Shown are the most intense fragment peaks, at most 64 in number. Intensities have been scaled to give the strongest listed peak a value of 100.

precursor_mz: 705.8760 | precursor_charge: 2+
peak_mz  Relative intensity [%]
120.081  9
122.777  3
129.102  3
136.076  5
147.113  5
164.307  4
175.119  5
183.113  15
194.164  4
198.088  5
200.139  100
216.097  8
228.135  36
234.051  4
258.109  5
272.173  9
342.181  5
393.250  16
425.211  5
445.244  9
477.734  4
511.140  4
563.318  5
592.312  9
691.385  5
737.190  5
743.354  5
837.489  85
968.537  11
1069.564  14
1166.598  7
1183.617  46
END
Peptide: NINTMPTFVFVK
Match probability: 0.99
PTMs: none | Elemental formula: C66H103N15O17S | Calculated mass: 1409.7377 Da | Intensity explained: 83% | Residues the ladder does not order: N1-I2, P6-V9, F10-V11
Peaks accounted for:
* 147.113 = y1
* 393.250 = y3
* 837.489 = y7
* 968.537 = y8
* 1069.564 = y9
* 1183.617 = y10
* 592.312 = y10^2+
* 228.135 = b2
* 342.181 = b3
* 129.102 = y1-H2O
* 1166.598 = y10-NH3
* 425.211 = b4-H2O
* 200.139 = a2
* 198.088 = NT-H2O internal
* 216.097 = NT internal
* 445.244 = PTFV internal
* 691.385 = PTFVFV internal
* 120.081 = F immonium

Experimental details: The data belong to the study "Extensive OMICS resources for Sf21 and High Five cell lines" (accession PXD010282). Species in the dataset: Spodoptera frugiperda and Trichoplusia ni. Recorded for this sample: strain: High Five; material: cells; extract: tryptic peptides, high pH reversed-phase prefractionated; method: MaxQuant Andromeda peak list, HCD FTMS. The protease used was trypsin. The peak lists were processed by MaxQuant, which moves fragments of known charge to their 1+ m/z.